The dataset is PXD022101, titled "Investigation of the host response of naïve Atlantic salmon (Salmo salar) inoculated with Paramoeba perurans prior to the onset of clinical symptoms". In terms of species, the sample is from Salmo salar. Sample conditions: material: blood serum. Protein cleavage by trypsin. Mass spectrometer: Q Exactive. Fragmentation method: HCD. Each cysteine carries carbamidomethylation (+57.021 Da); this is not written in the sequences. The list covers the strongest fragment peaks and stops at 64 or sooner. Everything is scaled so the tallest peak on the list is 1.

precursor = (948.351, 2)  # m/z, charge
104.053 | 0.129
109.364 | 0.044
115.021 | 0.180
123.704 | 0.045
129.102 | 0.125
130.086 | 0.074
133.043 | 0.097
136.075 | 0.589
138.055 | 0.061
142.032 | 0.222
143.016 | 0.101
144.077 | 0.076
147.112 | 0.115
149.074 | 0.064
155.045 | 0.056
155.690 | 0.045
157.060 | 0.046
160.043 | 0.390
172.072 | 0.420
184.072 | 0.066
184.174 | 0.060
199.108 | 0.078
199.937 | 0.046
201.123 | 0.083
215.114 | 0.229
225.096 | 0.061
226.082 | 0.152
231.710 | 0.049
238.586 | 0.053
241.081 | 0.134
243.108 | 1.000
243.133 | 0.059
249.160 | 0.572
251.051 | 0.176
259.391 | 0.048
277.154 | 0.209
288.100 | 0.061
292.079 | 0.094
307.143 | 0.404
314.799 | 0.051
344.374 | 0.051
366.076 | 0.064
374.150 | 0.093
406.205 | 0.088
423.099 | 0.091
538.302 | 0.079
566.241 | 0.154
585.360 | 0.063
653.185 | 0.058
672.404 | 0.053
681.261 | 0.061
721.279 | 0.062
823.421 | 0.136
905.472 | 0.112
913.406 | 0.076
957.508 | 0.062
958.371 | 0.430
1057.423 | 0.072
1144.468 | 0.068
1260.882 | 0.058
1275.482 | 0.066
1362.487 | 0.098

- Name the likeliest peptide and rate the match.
  NGAM(ox)CSDSVGGYDCVCK
Assignment confidence: 99%

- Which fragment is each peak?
  imm M	104.05
y(1)-H2O+	129.10
y(1)-NH3+	130.09
imm C(cam)	133.04
imm Y	136.08
a(2)+	144.08
y(1)+	147.11
b(2)-NH3+	155.05
b(2)+	172.07
a(3)+	215.11
b(3)-H2O+	225.10
b(3)-NH3+	226.08
b(3)+	243.11
y(2)+	307.14
y(4)+	566.24
y(5)+	681.26
y(8)+	958.37
y(10)+	1144.47

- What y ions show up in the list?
  y1, y2, y4, y5, y8 and y10.

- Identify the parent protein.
  Coagulation factor X (proza, A0ABM3EXT5), residues 107 to 123 (not unique: other genes encoding it, 1).

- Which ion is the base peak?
  The m/z 243.108 peak is b(3)+, meaning the first 3 residues (NGA), charge 1+.

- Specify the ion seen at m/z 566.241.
  Ion y(4)+ is the peak at m/z 566.241: the last 4 residues (CVCK), charge 1+.